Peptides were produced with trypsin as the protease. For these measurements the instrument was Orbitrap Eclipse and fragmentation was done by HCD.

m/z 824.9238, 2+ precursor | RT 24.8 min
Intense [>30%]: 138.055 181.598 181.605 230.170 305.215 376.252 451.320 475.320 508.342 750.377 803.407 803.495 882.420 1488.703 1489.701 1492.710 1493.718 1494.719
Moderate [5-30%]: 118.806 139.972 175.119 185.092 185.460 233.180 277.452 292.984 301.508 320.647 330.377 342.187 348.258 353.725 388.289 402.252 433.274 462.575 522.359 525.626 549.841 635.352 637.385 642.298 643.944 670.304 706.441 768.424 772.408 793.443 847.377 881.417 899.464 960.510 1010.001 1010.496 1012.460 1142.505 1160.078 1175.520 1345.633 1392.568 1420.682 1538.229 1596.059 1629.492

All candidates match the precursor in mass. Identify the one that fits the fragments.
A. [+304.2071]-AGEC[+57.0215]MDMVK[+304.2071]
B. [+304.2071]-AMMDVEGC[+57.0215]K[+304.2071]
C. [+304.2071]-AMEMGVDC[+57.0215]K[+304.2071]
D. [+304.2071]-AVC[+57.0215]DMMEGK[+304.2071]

[+304.2071]-AVC[+57.0215]DMMEGK[+304.2071], choice D. How many b and y ions match? 3 for A, 2 for B, 2 for C and 11 for D.

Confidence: 99%
Identified fragments: 451.32 y1; 376.25 b1; 750.38 b4; 305.22 intact tag; 508.34 y2; 475.32 b2; 768.42 y4; 637.39 y3; 899.46 y5; 1012.46 b6; 348.26 a1; 881.42 b5; 635.35 b3